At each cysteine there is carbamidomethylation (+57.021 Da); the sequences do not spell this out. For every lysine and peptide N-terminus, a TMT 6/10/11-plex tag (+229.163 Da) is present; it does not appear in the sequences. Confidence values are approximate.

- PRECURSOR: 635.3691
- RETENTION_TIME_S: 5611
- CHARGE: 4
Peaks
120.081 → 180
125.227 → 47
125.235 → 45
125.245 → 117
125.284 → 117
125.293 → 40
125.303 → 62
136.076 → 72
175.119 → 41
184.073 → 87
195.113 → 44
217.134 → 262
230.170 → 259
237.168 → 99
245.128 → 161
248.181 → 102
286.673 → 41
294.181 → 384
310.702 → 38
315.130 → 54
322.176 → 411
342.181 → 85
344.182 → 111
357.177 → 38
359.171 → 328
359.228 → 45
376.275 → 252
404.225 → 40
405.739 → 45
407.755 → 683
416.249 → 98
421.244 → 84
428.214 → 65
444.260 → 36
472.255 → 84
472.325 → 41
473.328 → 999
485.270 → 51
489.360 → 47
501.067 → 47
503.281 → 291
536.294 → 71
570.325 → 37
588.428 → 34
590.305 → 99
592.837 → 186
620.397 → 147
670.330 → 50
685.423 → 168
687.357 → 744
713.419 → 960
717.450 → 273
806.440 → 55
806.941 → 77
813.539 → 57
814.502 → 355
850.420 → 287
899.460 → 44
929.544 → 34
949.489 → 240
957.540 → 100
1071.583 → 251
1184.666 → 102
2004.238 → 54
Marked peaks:
y2: 473.33
b4: 713.42
y5²⁺: 407.76
y5: 814.50
internal-PFN: 359.17
b2: 503.28
y4: 717.45
internal-PF-CO: 217.13
cleaved tag: 230.17
y1: 376.28
b7: 1071.58
imm. F: 120.08
a4: 685.42
internal-PF: 245.13
y3: 620.40
b8: 1184.67
b6: 957.54
y2²⁺: 237.17
b1: 416.25
internal-PPF: 342.18
internal-LPFN: 472.26
internal-IENA: 428.21
internal-ENA: 315.13
b2-H2O: 485.27
y4²⁺: 359.23
internal-PP: 195.11
y3²⁺: 310.70
internal-IEN: 357.18
a6: 929.54
Putative IDs:
  WSPLPFNIIENALPPFPK [99%]
Formula: C119[13C]8H190N24[15N]2O28
Monoisotopic mass: 2537.4452 Da
Precursor error: +0.8 ppm
Intensity explained: 62%
Bond coverage: 11 of 17
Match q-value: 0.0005
Neutral mass: 2537.447 Da
Residues the ladder does not order: P3-L4, P5-F6, I9-L13

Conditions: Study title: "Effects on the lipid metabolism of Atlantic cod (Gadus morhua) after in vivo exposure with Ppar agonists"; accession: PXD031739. The sample comes from Gadus morhua. Sample conditions: material: liver. Cleavage enzyme: trypsin. Peptides were fragmented with HCD and the spectra were recorded on Q Exactive.